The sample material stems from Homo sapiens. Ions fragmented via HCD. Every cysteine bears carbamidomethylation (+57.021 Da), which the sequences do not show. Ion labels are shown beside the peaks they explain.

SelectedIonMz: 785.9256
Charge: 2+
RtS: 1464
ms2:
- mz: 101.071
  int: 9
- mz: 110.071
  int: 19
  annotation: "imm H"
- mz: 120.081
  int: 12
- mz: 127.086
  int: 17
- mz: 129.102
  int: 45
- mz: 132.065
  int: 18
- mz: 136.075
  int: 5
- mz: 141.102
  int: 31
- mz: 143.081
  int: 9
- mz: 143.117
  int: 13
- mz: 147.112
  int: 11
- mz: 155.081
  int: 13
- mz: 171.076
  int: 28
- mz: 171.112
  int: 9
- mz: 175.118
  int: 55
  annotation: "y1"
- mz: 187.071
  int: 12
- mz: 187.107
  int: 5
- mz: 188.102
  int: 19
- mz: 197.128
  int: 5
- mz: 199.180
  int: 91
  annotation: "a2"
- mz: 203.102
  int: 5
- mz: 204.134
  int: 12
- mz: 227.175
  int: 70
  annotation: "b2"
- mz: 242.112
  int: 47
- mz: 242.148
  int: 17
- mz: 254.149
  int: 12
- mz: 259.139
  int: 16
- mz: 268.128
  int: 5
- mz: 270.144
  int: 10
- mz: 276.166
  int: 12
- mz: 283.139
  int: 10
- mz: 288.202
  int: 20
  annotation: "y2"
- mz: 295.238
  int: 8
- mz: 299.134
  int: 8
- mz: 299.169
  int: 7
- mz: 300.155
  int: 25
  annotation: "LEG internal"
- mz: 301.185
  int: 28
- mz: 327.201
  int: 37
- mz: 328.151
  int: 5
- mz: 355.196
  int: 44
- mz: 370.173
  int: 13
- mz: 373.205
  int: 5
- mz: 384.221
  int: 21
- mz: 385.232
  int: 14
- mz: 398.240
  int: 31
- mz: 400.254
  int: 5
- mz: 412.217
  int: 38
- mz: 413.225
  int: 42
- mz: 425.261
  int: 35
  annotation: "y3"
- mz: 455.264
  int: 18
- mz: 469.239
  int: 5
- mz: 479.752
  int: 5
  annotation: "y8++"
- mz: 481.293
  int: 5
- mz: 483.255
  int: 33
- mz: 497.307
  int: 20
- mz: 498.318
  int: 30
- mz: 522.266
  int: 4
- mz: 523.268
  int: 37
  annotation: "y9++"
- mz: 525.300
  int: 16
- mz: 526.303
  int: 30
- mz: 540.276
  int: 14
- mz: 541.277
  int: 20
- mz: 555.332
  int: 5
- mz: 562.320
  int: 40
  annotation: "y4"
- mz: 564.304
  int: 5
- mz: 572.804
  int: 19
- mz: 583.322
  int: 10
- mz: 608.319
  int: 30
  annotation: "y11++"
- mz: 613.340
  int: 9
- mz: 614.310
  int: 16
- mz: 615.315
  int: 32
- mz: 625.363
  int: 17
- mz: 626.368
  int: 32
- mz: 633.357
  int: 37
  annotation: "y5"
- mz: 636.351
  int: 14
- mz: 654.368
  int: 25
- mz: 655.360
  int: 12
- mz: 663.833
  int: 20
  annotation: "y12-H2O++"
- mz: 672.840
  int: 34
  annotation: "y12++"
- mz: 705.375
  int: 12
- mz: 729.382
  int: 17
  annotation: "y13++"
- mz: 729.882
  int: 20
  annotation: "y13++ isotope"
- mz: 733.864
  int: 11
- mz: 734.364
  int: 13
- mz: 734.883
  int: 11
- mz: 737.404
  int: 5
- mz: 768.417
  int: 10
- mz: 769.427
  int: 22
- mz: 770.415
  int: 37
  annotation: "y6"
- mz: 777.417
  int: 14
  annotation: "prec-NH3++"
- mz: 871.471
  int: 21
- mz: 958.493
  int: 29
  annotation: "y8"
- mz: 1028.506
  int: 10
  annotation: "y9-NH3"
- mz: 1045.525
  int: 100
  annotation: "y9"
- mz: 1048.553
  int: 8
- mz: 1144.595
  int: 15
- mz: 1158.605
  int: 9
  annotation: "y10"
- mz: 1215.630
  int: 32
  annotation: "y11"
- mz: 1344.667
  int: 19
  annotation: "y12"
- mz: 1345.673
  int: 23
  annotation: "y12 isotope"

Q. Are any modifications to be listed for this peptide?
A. No modifications to list.

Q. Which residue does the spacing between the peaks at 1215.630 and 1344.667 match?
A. The residue matching the gap of 129.037 is glutamate (E), residue mass 129.043.

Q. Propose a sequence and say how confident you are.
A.
* LLEGISSTHAHHLR - 99%

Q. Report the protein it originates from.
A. Endophilin-B1 (SH3GLB1, Q9Y371), residues 212 to 225.

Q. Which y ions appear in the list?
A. y1, y2, y3, y4, y5, y6, y8, y9, y10, y11, y12 and y13.

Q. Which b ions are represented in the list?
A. b2.